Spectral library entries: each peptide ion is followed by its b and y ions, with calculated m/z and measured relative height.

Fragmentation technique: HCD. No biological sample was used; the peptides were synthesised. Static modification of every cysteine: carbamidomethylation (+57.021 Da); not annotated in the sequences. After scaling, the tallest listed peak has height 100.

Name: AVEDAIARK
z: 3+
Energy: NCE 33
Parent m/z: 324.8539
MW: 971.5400
# ProductMz,Rel. Int.,Ion
147.113,6,y1
171.113,10,b2
244.171,8,y4++
279.690,8,y5++
300.155,4,b3
303.214,10,y2
337.203,4,y6++
374.251,100,y3
401.725,2,y7++
415.182,2,b4
487.335,45,y4
558.372,42,y5
673.399,27,y6
802.442,9,y7

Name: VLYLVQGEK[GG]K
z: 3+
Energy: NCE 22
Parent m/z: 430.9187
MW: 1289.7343
# ProductMz,Rel. Int.,Ion
147.113,4,y1
213.160,45,b2
259.650,1,y3++
288.161,3,y4++
352.190,6,y5++
376.223,26,b3
389.251,9,y2
401.725,19,y6++
458.267,13,y7++
489.307,23,b4
518.293,9,y3
539.798,100,y8++
575.315,67,y4
588.376,11,b5
596.340,24,y9++
703.373,38,y5
802.442,43,y6
915.526,10,y7

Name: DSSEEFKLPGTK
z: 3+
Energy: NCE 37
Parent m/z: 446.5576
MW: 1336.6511
# ProductMz,Rel. Int.,Ion
147.113,18,y1
201.621,7,y4++
203.066,10,b2
248.160,12,y2
305.182,17,y3
395.745,5,y7++
402.235,100,y4
515.319,22,y5
568.303,4,y10++
643.414,12,y6
790.482,10,y7
919.525,6,y8

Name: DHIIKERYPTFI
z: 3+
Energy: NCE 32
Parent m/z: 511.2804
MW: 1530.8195
# ProductMz,Rel. Int.,Ion
132.102,55,y1
253.093,100,b2
279.170,27,y2
366.177,56,b3
446.754,4,b7++
477.271,1,y4
479.261,11,b4
527.290,1,y8++
528.285,10,b8++
576.812,4,b9++
583.832,2,y9++
607.356,1,b5
627.336,45,b10++
640.374,3,y10++
700.870,21,b11++
925.478,1,y7
1053.573,1,y8
1055.563,1,b8

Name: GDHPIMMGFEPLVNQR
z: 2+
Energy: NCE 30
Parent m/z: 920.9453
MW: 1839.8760
# ProductMz,Rel. Int.,Ion
175.119,8,y1
303.178,2,y2
310.115,100,b3
407.167,11,b4
417.220,15,y3
516.289,2,y4
520.251,31,b5
651.292,24,b6
726.426,52,y6
766.392,22,y13++
782.332,27,b7
834.921,18,y14++
839.354,3,b8
855.468,18,y7
986.422,6,b9
1002.537,17,y8
1059.558,66,y9
1115.465,16,b10
1190.599,43,y10
1321.639,46,y11
1424.670,3,b13
1434.723,16,y12
1531.776,74,y13

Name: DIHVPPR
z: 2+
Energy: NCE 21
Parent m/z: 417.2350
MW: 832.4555
# ProductMz,Rel. Int.,Ion
175.119,3,y1
229.118,2,b2
272.172,1,y2
303.180,100,y5++
359.722,18,y6++
366.177,46,b3
369.224,72,y3
465.246,23,b4
468.293,36,y4
605.352,12,y5

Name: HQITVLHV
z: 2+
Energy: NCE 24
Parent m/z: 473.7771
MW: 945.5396
# ProductMz,Rel. Int.,Ion
118.086,12,y1
255.145,51,y2
266.125,41,b2
290.166,23,b5++
368.229,9,y3
379.209,13,b3
405.248,5,y7++
415.238,100,b7++
467.298,5,y4
568.345,15,y5
579.325,14,b5
681.429,49,y6
692.409,80,b6
809.488,33,y7
829.468,3,b7

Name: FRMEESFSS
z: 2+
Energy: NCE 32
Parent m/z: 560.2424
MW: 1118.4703
# ProductMz,Rel. Int.,Ion
106.050,34,y1
193.082,66,y2
304.177,4,b2
340.150,2,y3
390.671,5,b6++
435.217,2,b3
507.721,7,b8++
564.260,15,b4
693.302,40,b5
780.334,100,b6
927.403,87,b7
1014.435,17,b8

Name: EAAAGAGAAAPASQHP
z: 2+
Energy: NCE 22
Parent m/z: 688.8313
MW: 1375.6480
# ProductMz,Rel. Int.,Ion
201.087,5,b2
253.130,4,y2
272.124,15,b3
343.161,18,b4
381.188,2,y3
400.183,17,b5
425.214,2,y9++
468.220,6,y4
471.220,44,b6
517.754,6,y12++
528.241,15,b7
539.257,2,y5
553.273,20,y13++
588.791,20,y14++
599.278,38,b8
624.310,2,y15++
631.300,14,b15++
636.310,100,y6
670.315,39,b9
707.347,62,y7
741.353,44,b10
778.384,63,y8
849.421,21,y9
906.443,76,y10
909.442,2,b12
977.480,18,y11
1034.501,36,y12
1105.538,8,y13
1176.576,1,y14

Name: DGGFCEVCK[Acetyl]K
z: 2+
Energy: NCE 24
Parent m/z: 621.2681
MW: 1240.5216
# ProductMz,Rel. Int.,Ion
147.113,17,y1
173.056,6,b2
230.077,33,b3
317.218,19,y2
377.146,18,b4
433.199,31,y6++
477.249,60,y3
506.733,24,y7++
535.244,14,y8++
537.176,10,b5
563.755,4,y9++
576.317,34,y4
666.219,10,b6
705.360,51,y5
765.287,13,b7
865.391,100,y6
925.318,3,b8
1012.459,10,y7
1069.480,5,y8
1095.423,7,b9

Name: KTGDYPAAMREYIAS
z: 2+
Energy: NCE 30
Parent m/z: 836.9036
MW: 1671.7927
# ProductMz,Rel. Int.,Ion
177.087,3,y2
230.150,9,b2
287.171,5,b3
402.198,34,b4
546.269,2,b10++
565.262,21,b5
610.790,4,b11++
692.322,17,b12++
733.352,2,b7
738.378,4,y6
748.864,31,b13++
784.382,21,b14++
804.389,2,b8
869.419,7,y7
940.456,10,y8
1011.493,11,y9
1091.530,3,b10
1108.546,100,y10
1271.609,35,y11
1386.636,3,y12
1443.657,17,y13
1544.705,13,y14

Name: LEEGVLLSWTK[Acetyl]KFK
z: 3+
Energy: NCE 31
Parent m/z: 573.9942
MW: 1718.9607
# ProductMz,Rel. Int.,Ion
147.113,7,y1
243.134,55,b2
294.181,12,y2
372.177,4,b3
422.276,9,y3
429.198,1,b4
440.258,6,y6++
483.774,13,y7++
528.266,7,b5
540.316,16,y8++
592.382,12,y4
596.858,35,y9++
641.350,5,b6
646.392,10,y10++
674.903,33,y11++
693.429,25,y5
739.424,73,y12++
803.946,40,y13++
879.509,28,y6
966.541,100,y7
1079.625,52,y8
1192.709,29,y9
1348.799,3,y11

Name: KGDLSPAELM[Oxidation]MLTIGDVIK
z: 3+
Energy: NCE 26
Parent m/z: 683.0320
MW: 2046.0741
# ProductMz,Rel. Int.,Ion
147.113,7,y1
260.197,5,y2
359.265,4,y3
373.226,2,y7++
399.703,6,b8++
414.235,4,b4
429.768,3,y8++
456.245,16,b9++
474.292,7,y4
495.289,3,y9++
501.267,12,b5
529.763,61,b10++
531.314,36,y5
568.806,13,y10++
595.283,18,b11++
625.348,8,y11++
644.398,31,y6
651.825,7,b12++
669.357,9,b7
702.349,13,b13++
745.445,100,y7
773.915,6,y14++
798.399,46,b8
817.431,1,y15++
844.915,2,b16++
858.529,41,y8
894.450,3,b17++
911.483,34,b9
989.570,36,y9
1058.519,30,b10
1136.605,12,y10
1189.559,17,b11
1302.643,3,b12